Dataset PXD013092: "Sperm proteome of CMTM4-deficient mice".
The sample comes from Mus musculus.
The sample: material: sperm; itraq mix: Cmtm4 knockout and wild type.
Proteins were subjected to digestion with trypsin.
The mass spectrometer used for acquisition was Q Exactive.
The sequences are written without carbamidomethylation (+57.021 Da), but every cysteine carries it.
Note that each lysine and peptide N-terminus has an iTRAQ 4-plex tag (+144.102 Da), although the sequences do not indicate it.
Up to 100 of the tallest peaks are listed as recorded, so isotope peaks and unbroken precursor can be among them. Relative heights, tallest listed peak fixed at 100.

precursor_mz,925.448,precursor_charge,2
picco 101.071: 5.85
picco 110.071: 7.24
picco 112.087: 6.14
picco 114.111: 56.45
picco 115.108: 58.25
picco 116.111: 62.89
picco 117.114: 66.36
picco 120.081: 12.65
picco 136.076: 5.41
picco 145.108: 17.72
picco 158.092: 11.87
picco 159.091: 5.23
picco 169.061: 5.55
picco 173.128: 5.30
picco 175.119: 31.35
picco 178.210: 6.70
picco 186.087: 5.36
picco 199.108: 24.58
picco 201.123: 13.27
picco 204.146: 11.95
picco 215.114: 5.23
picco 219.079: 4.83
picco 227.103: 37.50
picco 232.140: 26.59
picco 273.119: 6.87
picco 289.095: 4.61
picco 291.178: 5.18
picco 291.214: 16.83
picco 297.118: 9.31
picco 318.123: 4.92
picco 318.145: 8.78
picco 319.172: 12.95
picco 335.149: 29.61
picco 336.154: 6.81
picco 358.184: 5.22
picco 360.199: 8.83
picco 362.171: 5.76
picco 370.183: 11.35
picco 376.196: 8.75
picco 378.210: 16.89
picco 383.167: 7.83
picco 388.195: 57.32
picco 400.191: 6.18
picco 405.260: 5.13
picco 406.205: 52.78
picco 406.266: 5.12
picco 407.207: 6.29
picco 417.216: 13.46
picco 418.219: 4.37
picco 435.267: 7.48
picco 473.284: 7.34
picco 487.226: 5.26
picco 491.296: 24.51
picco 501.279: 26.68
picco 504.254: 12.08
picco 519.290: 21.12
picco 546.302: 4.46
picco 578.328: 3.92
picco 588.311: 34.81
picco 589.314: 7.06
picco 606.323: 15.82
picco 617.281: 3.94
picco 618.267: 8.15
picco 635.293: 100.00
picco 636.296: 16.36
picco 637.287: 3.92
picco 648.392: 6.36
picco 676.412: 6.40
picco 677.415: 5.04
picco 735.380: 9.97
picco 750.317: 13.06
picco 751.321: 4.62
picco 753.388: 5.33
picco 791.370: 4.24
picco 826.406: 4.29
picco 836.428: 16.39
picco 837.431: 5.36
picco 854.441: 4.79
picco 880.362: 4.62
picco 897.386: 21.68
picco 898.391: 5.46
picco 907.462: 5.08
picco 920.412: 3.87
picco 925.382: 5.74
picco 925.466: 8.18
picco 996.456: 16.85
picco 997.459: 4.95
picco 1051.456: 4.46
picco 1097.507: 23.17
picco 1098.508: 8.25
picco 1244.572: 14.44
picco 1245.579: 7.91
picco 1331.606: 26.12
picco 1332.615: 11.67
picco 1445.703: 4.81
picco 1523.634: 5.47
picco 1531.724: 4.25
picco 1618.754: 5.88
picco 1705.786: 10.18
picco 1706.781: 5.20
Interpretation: SSSLSFTVFDMSGQGR
Reliability: secure, 99%
Mods: only the fixed ones; Formula: C76[13C]3H124N21[15N]O27S; Calculated mass: 1848.8798 Da; Share of listed intensity explained: 79%; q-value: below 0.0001; Source protein: ADP-ribosylation factor-like protein 6 (Arl6, O88848); Location: 60-75; Species: Mus musculus; Order not fixed by the main ion series: none
Explained peaks: imm Q = 101.071; imm R-NH3 = 112.087; reporter ion = 114.111; reporter ion = 115.108; reporter ion = 116.111; reporter ion = 117.114; imm F = 120.081; intact tag = 145.108; y1-NH3 = 158.092; int SL-CO = 173.128; y1 = 175.119; int GQ = 186.087; int SL = 201.123; a1 = 204.146; y2-NH3 = 215.114; int MS = 219.079; b1 = 232.140; int SGQ = 273.119; a2 = 291.178; int SFT-H2O = 318.145; b2 = 319.172; int SFT = 336.154; y3 = 360.199; int VFD = 362.171; a3 = 378.210; b3-H2O = 388.195; y4-NH3 = 400.191; b3 = 406.205; b3 isotope = 407.207; y4 = 417.216; y4 isotope = 418.219; y5-NH3 = 487.226; a4 = 491.296; b4-H2O = 501.279; y5 = 504.254; b4 = 519.290; a5 = 578.328; b5-H2O = 588.311; b5-H2O isotope = 589.314; b5 = 606.323; y6-H2O = 617.281; y6-NH3 = 618.267; y6 = 635.293; y6 isotope = 636.296; b6-H2O = 735.380; y7 = 750.317; y7 isotope = 751.321; b6 = 753.388; b7-H2O = 836.428; b7-H2O isotope = 837.431; b7 = 854.441; y8-NH3 = 880.362; y8 = 897.386; y8 isotope = 898.391; y9 = 996.456; y9 isotope = 997.459; y10 = 1097.507; y10 isotope = 1098.508; y11 = 1244.572; y11 isotope = 1245.579; y12 = 1331.606; y12 isotope = 1332.615; y14 = 1531.724; b14 = 1618.754